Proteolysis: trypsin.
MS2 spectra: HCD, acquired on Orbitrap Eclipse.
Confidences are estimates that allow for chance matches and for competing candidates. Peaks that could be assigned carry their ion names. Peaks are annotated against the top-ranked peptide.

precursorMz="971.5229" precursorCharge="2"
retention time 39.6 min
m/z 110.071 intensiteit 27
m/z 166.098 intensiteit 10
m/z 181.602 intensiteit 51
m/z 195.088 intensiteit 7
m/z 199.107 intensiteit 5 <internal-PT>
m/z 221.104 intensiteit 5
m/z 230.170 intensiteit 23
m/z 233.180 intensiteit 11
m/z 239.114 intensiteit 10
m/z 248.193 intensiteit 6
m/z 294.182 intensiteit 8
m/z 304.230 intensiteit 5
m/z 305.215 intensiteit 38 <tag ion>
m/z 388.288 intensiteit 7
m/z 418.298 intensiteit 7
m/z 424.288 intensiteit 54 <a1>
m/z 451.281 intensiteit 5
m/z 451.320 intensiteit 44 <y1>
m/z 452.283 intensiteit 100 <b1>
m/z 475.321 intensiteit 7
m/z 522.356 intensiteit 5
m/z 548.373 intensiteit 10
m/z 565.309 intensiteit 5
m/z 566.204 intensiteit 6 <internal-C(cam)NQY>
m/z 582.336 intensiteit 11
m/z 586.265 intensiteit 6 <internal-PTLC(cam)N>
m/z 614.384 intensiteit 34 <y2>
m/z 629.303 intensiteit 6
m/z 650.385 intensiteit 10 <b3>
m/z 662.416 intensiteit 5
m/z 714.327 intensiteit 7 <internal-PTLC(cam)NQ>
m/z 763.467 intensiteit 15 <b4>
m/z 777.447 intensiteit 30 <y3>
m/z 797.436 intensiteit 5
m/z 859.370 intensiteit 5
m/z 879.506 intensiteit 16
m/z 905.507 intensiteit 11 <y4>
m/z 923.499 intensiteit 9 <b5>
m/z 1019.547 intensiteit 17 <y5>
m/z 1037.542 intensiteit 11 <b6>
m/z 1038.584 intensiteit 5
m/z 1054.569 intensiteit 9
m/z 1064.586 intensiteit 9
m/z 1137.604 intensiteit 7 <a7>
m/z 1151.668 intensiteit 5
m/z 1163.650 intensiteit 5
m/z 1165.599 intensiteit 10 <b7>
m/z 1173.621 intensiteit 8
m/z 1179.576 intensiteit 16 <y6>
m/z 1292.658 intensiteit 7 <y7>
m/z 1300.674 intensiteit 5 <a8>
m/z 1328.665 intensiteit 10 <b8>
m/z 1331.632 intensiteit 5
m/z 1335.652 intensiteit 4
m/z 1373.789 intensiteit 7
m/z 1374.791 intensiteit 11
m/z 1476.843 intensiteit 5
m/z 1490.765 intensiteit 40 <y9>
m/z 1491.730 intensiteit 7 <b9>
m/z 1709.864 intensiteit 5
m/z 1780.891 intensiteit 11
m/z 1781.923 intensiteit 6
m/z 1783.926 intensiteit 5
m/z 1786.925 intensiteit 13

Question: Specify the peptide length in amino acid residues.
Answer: Peptide length = 10 residues.

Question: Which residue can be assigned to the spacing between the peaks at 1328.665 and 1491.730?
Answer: The gap equals 163.065 and corresponds to tyrosine (Y), which has a residue mass of 163.063.

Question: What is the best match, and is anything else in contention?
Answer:
1. (tmtpro)-FPTLC(cam)NQYYK(tmtpro) | 0.99

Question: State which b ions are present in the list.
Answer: b1, b3, b4, b5, b6, b7, b8 and b9.

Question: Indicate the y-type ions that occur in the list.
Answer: y1, y2, y3, y4, y5, y6, y7 and y9.